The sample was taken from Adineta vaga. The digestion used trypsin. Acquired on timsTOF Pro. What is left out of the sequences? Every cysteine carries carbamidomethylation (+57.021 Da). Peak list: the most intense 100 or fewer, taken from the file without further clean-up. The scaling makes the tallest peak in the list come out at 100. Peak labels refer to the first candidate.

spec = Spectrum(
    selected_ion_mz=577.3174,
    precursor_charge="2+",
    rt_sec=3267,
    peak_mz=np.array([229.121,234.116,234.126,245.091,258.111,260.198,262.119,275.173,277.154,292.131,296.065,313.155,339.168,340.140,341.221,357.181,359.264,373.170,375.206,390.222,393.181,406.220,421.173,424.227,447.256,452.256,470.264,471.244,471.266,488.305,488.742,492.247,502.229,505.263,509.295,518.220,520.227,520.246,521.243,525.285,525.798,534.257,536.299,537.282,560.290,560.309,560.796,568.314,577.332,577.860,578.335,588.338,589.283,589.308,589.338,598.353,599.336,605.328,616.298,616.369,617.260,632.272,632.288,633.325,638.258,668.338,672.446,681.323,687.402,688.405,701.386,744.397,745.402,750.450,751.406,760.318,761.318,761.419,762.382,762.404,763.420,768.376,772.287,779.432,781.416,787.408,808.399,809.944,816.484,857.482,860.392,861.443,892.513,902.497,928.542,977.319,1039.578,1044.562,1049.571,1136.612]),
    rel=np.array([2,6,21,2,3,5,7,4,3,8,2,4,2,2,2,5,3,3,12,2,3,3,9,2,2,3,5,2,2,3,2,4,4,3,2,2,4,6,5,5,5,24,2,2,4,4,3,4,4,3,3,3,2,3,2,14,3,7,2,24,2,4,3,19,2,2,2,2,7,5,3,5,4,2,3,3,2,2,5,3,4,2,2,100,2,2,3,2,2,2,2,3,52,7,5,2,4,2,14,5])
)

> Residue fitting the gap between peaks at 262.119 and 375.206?
Taking the difference yields 113.087, in agreement with leucine or isoleucine (L/I), residue mass 113.084.

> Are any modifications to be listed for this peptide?
Negative.

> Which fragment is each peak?
  229.121 internal EV
  234.126 a2+
  245.091 b2-NH3+
  258.111 internal QE
  260.198 y2+
  262.119 b2+
  277.154 internal LY
  292.131 internal YQ
  359.264 y3+
  375.206 b3+
  390.222 y6++
  421.173 internal YQE
  424.227 internal FLY
  470.264 internal QEVI
  471.266 internal QEVI isotope
  488.305 y4+
  520.246 b4-H2O+
  521.243 b4-NH3+
  534.257 internal LYQE
  568.314 prec-H2O++
  598.353 y5-H2O+
  599.336 y5-NH3+
  616.369 y5+
  761.419 y6-H2O+
  762.404 y6-NH3+
  779.432 y6+
  892.513 y7+
  1039.578 y8+

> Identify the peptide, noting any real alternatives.
NFLYQEVIK
Match probability: 0.99
Other possibilities: nothing close

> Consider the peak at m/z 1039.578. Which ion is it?
m/z: 1039.578 | Ion: y8+ | Description: the last 8 residues (FLYQEVIK), charge 1+

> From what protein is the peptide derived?
26S proteasome non-ATPase regulatory subunit 6 (EDS130_LOCUS16953, A0A814JSQ4, Adineta ricciae), residues 372 to 380; it is shared, with other genes numbering 4.

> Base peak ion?
Identity of m/z 779.432: y6+ - the last 6 residues (YQEVIK), charge 1+.